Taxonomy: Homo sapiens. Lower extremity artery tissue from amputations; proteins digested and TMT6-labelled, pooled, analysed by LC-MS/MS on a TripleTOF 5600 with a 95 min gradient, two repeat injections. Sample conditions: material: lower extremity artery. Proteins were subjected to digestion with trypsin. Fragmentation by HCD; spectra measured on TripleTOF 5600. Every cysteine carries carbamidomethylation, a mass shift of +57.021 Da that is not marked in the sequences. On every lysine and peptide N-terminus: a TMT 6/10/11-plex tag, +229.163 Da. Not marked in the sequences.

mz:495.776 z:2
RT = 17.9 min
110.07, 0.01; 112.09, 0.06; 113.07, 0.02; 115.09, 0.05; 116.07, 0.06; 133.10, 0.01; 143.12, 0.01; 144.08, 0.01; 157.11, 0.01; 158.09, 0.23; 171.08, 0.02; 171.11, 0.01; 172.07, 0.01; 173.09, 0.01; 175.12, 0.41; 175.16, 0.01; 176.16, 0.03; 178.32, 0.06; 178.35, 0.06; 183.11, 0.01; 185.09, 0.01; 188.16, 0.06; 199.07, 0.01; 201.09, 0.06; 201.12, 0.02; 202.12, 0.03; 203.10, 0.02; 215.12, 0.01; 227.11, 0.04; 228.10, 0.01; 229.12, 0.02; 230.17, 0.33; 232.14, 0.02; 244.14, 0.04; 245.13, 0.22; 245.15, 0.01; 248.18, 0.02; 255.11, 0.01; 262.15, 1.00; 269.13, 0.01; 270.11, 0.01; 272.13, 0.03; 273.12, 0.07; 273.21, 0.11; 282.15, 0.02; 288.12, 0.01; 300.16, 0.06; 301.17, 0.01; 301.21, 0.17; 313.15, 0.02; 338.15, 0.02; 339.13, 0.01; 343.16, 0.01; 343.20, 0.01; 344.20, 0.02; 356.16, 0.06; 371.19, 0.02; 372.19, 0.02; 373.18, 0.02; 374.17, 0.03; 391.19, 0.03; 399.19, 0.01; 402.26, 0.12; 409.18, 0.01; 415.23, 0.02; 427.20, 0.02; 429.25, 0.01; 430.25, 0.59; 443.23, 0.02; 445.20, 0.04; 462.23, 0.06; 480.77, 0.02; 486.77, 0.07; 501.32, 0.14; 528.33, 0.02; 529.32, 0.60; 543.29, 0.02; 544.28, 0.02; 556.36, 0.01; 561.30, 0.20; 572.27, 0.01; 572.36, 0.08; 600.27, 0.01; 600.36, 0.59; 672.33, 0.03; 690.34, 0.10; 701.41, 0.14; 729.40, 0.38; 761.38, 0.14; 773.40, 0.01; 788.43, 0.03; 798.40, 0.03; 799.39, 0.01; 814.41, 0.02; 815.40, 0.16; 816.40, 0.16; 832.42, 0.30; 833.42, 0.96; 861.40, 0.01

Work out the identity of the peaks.
262.15 is y2, 529.32 is b3, 430.25 is b2, 600.36 is b4, 175.12 is y1, 729.40 is b5, 230.17 is intact tag, 158.09 is y1-17, 245.13 is y2-17, 561.30 is y5, 301.21 is b1, 701.41 is a5, 501.32 is a3, 402.26 is a2, 273.21 is a1, 690.34 is y6, 572.36 is a4, 486.77 is precursor-18(2+), 462.23 is y4, 112.09 is Imm-R-17, 201.09 is int AE, 300.16 is int EVA, 244.14 is y2-18, 445.20 is y4-17, 374.17 is y3-17, 391.19 is y3, 672.33 is y6-18, 282.15 is int EVA-18, 229.12 is int EV, 373.18 is y3-18, 543.29 is y5-18, 544.28 is y5-17, 201.12 is int EV-28, 173.09 is int AE-28, 171.11 is int VA, 143.12 is int VA-28, 270.11 is int AES-18, 157.11 is y1-18, 288.12 is int AES

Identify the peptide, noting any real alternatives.
AEVAESR
Confidence in the match: 99%

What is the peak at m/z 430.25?
The ion observed at m/z 430.25 is b2. It represents the first 2 residues (AE), charge 1+.

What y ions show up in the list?
y1, y2, y3, y4, y5 and y6.

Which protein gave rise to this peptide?
Isoform 2 of Tropomyosin beta chain (TPM2, P07951-2), residues 183 to 189 (shared; other genes: 1).